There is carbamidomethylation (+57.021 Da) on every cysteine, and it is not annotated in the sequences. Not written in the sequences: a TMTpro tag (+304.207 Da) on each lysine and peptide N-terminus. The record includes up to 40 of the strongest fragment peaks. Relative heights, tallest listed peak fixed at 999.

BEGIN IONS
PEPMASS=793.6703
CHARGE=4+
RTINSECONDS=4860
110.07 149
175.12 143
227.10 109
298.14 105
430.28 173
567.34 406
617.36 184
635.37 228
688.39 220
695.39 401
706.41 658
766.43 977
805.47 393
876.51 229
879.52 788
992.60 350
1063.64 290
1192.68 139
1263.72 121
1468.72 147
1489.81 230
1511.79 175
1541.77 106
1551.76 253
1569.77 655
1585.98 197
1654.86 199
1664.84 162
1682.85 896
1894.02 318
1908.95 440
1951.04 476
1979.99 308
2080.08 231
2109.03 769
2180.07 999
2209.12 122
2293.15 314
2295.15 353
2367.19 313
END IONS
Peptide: no confident match
Neutral mass: 3170.652 Da

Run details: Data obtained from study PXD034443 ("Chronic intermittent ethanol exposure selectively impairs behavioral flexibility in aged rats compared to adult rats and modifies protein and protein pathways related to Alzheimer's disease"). The sample derives from Rattus norvegicus. Experimental condition: material: hippocampus; time: young adult (8 weeks old at start); tmt mix: ethanol gavage and water gavage rats; fraction: 17. Protease used: trypsin. The data come from Q Exactive HF.